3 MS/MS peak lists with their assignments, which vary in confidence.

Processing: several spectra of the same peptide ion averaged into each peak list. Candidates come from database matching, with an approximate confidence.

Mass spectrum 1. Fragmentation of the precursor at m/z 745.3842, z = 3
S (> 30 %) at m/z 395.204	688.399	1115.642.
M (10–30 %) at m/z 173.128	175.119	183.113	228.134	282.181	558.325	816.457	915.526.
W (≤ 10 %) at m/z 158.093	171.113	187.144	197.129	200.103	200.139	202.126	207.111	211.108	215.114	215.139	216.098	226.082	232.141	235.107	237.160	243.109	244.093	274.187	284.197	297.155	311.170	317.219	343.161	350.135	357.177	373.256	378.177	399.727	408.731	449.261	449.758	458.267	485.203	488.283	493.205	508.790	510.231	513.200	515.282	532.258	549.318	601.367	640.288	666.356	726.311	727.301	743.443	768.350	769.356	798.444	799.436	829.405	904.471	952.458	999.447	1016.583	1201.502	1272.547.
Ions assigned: y1-NH3 = 158.093, y1 = 175.119, int. VQ-CO = 200.139, int. QS = 216.098, int. NE-H2O = 226.082, int. VQ = 228.134, int. NE = 244.093, y2 = 274.187, y3 = 373.256, y7-H2O^2 = 399.727, y7^2 = 408.731, y8-H2O^2 = 449.261, y8-NH3^2 = 449.758, y8^2 = 458.267, y4 = 488.283, y9^2 = 508.790, b5 = 532.258, y10-H2O^2 = 549.318, y10^2 = 558.325, y5 = 601.367, y6 = 688.399, y7-H2O = 798.444, y7-NH3 = 799.436, y7 = 816.457, y8 = 915.526, y10 = 1115.642
Assignment: KM(ox)AGQMGNERVTVQSLDVVR - 55%; else KMAGQM(ox)GNERVTVQSLDVVR - 40%
Source protein: Large ribosomal subunit protein uL3 (rplC, P60438)

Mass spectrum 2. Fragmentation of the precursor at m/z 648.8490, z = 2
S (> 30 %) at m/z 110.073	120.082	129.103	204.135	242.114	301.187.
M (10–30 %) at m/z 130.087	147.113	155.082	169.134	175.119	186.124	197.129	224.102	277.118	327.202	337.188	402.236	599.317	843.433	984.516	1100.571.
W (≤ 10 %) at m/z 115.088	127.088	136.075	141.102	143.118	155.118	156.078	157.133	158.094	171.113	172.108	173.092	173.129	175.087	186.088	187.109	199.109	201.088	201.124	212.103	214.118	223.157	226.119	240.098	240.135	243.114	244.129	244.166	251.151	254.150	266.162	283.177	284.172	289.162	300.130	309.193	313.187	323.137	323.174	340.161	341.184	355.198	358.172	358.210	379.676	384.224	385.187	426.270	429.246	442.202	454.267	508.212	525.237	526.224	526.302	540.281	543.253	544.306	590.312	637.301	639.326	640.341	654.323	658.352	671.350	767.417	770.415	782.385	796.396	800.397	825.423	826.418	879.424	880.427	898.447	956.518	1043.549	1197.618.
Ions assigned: int. PG-CO = 127.088, y1-H2O = 129.103, y1-NH3 = 130.087, int. IG-CO = 143.118, y1 = 147.113, int. PG = 155.082, int. GQ-CO = 158.094, a2 = 169.134, int. IG = 171.113, int. SI-CO = 173.129, int. GQ = 186.088, y2-H2O = 186.124, y2-NH3 = 187.109, b2 = 197.129, int. TP = 199.109, int. SI = 201.124, y2 = 204.135, int. PGS-H2O = 224.102, int. PGS = 242.114, int. PGS 13C = 243.114, b3 = 254.150, y3-H2O = 283.177, y3 = 301.187, a4 = 313.187, b4-H2O = 323.174, int. N(me)QT-H2O = 340.161, b4 = 341.184, int. PGSI = 355.198, int. N(me)QT = 358.172, y4-H2O = 384.224, int. QN(me)Q = 385.187, y4 = 402.236, a5 = 426.270, int. GQN(me)Q = 442.202, b5 = 454.267, int. PGSIGQ = 540.281, y12-H2O^2 = 590.312, y12^2 = 599.317, prec-NH3^2 = 640.341, y6 = 658.352, y8-H2O = 825.423, y8 = 843.433, y9 = 956.518, y10 = 1043.549, y11 = 1100.571, y12 = 1197.618
Assignment: VPGSIGQN(me)QTPGK - 99%
Formula: C55H93N17O19
Source protein: Large ribosomal subunit protein uL3 (rplC, P60438)

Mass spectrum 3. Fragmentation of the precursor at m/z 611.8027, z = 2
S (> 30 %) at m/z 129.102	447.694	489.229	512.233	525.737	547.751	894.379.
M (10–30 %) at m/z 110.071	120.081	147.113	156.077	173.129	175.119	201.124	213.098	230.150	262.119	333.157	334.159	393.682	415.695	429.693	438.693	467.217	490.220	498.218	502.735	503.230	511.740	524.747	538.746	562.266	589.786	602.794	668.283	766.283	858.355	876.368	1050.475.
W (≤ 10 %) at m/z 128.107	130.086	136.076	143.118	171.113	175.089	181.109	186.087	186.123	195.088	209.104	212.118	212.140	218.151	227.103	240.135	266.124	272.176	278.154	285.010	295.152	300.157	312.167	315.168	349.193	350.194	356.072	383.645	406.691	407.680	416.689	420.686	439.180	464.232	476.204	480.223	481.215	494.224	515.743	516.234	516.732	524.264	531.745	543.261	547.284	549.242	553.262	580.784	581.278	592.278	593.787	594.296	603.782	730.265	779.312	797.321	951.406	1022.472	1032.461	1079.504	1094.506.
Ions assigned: imm. H = 110.071, imm. F = 120.081, y1-H2O = 129.102, y1-NH3 = 130.086, y1 = 147.113, a2 = 173.129, b2 = 201.124, y2 = 218.151, int. AGH = 266.124, b8-H2O^2 = 420.686, b8^2 = 429.693, y8-H2O^2 = 438.693, y8-NH3^2 = 439.180, y8^2 = 447.694, b9-H2O^2 = 494.224, y9-H2O^2 = 502.735, b9^2 = 503.230, y9^2 = 511.740, b10^2 = 538.746, y10-H2O^2 = 553.262, y10^2 = 562.266, prec-H2O^2 = 602.794, y7-H2O = 779.312, y7 = 797.321, y8-H2O = 876.368, y8 = 894.379, y9 = 1022.472
Assignment: VTKPEAGHFAK, carrying a potassium ion in place of a proton (+37.956 Da) at an undetermined site - 99%
Source protein: Large ribosomal subunit protein uL3 (rplC, P60438)

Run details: Species sampled: Escherichia coli. The method of fragmentation was HCD.